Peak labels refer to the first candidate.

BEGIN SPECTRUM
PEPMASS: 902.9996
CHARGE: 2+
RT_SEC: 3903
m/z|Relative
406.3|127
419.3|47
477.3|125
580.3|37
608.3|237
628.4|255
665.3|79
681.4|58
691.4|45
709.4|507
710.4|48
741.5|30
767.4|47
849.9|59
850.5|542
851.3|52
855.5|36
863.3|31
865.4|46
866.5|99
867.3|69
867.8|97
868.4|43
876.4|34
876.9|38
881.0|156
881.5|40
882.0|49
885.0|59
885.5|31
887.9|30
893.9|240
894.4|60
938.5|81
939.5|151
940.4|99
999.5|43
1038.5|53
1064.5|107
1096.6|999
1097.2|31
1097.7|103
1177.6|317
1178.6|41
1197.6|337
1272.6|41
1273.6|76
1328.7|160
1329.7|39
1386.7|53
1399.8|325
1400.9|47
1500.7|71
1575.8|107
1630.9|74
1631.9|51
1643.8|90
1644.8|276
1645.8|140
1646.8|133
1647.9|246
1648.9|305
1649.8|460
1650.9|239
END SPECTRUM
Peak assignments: 628.4 -> y6, 741.5 -> y7 +I, 855.5 -> y8 +N, 999.5 -> y10 +GS, 1096.6 -> y11 +P, 1197.6 -> y12 +T, 1328.7 -> y13 +M, 1399.8 -> y14 +A, 406.3 -> b1 +[TMTpro]-T, 477.3 -> b2 +A, 608.3 -> b3 +M, 709.4 -> b4 +T, 1064.5 -> b8, 1177.6 -> b9 +I, 1630.9 -> b14, 419.3 -> y8-H2O(2+), 691.4 -> b4-H2O, 580.3 -> a3, 681.4 -> a4, 893.9 -> prec-H2O(2+), 710.4 -> b4 13C, 1178.6 -> b9 13C, 1329.7 -> y13 13C, 1400.9 -> y14 13C, 1631.9 -> b14 13C
Possible peptides:
  [TMTpro]-TAMTPGSNIPLTAAR, very high
Formula: C71[13C]7H134N20[15N]2O24S
Theoretical neutral mass: 1803.9838 Da
Precursor mass error: +0.5 ppm
Intensity explained: 50%
Cleavages seen: 9 of 14
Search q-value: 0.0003
From protein: Tellurium resistance protein TerD (KY5_1814, A0A291Q5E9)
Residues: 2-16
Neutral mass: 1803.985 Da
Order taken from the database: G6-S7, P10-A14

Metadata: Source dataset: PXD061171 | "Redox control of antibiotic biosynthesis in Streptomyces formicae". organism=Streptomyces formicae. Experimental condition: material: whole-cell biomass; medium: SFM agar; time: 5 days growth. Proteins were digested with trypsin. Mass spectrometer: Orbitrap Eclipse. Fragmentation method: CID. Low-resolution MS/MS; allow 0.5 m/z on fragment masses.